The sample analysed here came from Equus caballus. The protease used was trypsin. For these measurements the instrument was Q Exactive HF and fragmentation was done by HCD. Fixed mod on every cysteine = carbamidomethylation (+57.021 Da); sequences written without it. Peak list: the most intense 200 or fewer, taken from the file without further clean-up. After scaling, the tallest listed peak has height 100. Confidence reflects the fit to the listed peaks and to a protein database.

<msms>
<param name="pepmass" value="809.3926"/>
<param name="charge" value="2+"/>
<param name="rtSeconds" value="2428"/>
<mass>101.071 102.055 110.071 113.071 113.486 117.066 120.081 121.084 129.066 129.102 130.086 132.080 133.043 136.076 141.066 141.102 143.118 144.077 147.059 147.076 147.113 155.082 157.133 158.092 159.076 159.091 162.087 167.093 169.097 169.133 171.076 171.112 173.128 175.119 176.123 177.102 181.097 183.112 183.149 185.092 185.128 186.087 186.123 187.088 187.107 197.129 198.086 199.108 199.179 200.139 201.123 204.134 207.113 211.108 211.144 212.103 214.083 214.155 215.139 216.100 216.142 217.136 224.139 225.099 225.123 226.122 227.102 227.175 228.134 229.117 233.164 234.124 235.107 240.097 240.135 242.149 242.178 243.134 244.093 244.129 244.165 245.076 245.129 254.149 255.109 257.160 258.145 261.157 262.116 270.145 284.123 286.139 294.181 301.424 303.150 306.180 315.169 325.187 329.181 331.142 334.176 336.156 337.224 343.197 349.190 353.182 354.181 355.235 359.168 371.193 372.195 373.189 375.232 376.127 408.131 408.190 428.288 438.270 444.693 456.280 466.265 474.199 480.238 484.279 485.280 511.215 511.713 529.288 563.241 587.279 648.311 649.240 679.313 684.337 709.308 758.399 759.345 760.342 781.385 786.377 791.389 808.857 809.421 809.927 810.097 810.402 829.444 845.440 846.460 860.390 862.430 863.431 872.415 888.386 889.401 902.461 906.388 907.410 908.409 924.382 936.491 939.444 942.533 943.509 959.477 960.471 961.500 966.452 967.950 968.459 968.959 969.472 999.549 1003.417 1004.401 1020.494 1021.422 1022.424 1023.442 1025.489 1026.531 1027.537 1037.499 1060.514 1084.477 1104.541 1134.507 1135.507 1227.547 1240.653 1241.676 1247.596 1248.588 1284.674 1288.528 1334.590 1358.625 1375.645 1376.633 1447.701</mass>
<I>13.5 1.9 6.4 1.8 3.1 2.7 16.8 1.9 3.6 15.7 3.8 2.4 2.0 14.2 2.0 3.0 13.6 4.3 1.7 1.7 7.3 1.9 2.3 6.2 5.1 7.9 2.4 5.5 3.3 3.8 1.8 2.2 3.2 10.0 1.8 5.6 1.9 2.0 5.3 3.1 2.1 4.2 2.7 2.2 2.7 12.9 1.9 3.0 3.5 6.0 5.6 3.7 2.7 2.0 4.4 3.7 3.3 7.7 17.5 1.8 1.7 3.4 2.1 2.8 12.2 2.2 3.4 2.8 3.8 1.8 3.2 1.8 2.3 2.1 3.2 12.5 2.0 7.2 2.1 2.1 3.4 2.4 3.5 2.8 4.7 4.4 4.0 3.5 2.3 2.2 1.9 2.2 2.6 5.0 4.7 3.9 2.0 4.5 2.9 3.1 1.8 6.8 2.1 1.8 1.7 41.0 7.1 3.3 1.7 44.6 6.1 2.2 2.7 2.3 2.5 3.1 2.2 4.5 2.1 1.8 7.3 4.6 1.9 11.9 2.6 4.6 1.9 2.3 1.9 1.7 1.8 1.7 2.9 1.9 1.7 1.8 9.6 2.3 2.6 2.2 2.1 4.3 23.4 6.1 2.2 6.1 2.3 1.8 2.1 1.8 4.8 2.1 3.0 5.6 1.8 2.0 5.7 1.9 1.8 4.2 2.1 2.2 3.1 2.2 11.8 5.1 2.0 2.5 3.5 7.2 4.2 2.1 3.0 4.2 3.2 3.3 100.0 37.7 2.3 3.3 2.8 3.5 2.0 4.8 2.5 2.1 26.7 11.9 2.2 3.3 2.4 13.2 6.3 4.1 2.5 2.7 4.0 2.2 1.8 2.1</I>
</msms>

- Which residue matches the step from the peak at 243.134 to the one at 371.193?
  A gap of 128.059 fits glutamine (Q), residue mass 128.059.

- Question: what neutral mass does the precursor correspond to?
  Multiplying (m/z − 1.00728) by 2 gives a neutral mass of 1616.771 Da.

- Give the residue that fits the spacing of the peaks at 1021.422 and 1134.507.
  Gap of 113.085 observed, consistent with residue mass 113.084 for leucine or isoleucine (L/I).

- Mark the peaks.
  {"649.24": "y5", "924.38": "y7", "1021.42": "y8", "511.22": "y8++", "1134.51": "y9", "1247.60": "y10", "1375.65": "y11", "243.13": "b2", "371.19": "b3", "484.28": "b4", "245.08": "y2-H2O", "1003.42": "y8-H2O", "1004.40": "y8-NH3", "1358.63": "y11-NH3", "225.12": "b2-H2O", "353.18": "b3-H2O", "466.27": "b4-H2O", "102.06": "a1", "215.14": "a2", "343.20": "a3", "456.28": "a4", "183.15": "int. LP-CO", "199.18": "int. IL-CO", "211.14": "int. LP", "214.16": "int. IQ-CO", "227.18": "int. IL", "242.15": "int. IQ", "245.13": "int. PF", "355.24": "int. IQI", "373.19": "int. PFQ", "529.29": "int. PFQR", "759.35": "int. PFQRDD", "101.07": "imm. Q", "120.08": "imm. F", "121.08": "imm. F isotope", "216.14": "a2 isotope", "372.20": "b3 isotope", "485.28": "b4 isotope", "511.71": "y8++ isotope", "760.34": "int. PFQRDD isotope", "1022.42": "y8 isotope", "1135.51": "y9 isotope", "1248.59": "y10 isotope"}

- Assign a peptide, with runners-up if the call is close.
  {"EIQILPFQRDDED": 0.99}

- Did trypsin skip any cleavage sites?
  Total missed: 1 (after R9).

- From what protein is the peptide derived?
  Inositol-1-monophosphatase (IMPA1, F6T4X6), residues 295 to 307; it is shared, with other genes numbering 1.

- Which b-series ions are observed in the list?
  b2, b3 and b4.